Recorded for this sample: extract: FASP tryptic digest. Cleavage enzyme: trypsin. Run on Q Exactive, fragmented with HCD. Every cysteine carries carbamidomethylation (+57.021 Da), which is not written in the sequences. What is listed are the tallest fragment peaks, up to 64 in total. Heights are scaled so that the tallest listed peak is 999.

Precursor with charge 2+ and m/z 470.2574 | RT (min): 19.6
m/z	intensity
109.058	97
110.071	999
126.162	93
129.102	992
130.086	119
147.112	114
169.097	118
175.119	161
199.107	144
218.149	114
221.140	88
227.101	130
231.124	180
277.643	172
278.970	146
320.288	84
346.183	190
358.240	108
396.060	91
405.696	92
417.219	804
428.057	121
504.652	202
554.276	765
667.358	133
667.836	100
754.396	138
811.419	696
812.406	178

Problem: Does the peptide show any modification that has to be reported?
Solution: No.

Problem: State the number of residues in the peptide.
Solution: It contains 9 residues.

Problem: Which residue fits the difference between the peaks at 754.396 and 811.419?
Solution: That is a gap of 57.023, so it matches glycine (G) (residue mass 57.021).

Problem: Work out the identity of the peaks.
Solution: 110.071 (immonium H), 169.097 (b2-NH3+), 175.119 (y1+), 277.643 (y5++), 346.183 (y3+), 417.219 (y4+), 554.276 (y5+), 667.358 (y6+), 754.396 (y7+), 811.419 (y8+)

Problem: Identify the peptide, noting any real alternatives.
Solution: KGSLHANGR
Estimated probability: 99%

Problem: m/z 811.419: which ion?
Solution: m/z 811.419 is assigned as y8+, that is, the last 8 residues (GSLHANGR), charge 1+.

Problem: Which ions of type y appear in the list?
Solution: y1, y3, y4, y5, y6, y7 and y8.